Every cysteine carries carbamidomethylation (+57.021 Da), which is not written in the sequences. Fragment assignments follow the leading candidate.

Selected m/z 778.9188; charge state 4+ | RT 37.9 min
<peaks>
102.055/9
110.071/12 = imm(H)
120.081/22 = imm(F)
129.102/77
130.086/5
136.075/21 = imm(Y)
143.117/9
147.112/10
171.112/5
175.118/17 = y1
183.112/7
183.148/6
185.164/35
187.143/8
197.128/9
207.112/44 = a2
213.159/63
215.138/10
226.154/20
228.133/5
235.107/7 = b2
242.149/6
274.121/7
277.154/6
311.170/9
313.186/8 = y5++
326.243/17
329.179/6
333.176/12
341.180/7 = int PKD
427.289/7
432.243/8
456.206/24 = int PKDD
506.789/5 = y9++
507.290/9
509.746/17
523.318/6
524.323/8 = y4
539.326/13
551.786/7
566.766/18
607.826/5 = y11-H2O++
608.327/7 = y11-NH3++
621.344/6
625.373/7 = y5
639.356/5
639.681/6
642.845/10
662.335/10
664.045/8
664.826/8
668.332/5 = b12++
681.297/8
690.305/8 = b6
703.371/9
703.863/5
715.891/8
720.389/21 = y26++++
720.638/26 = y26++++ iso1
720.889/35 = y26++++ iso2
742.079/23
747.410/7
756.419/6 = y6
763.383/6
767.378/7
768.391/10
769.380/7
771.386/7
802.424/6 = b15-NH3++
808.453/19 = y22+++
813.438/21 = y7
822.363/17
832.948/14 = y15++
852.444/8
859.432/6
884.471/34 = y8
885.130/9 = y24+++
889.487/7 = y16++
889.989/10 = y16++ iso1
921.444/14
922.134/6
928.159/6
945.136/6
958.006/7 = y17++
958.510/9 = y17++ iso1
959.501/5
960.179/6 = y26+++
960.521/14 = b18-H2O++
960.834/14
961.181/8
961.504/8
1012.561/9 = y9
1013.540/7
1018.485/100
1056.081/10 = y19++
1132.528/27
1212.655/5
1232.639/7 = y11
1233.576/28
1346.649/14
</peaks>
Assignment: SFPKDDPSKPVHLTAFLGYKAGMTHIVR
Confidence: 0.99
Chemical formula: C143H222N38O38S
Calculated monoisotopic mass: 3111.6328 Da
Precursor mass error: +4.3 ppm
Matched intensity: 36%
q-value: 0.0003
From protein: Large ribosomal subunit protein uL3 (RPL3, P39023)
Organism: Homo sapiens
Measured neutral mass: 3111.646 Da
Order not fixed by the main ion series: S1-F2, P3-K4, P7-K9, P10-V11, T14-L17, G18-Y19, H25-V27

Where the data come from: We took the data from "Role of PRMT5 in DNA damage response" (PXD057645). The sample was prepared from Homo sapiens. Enzyme used for proteolysis: trypsin. The peptide ions were fragmented by HCD; the mass spectrometer was Orbitrap Exploris 240.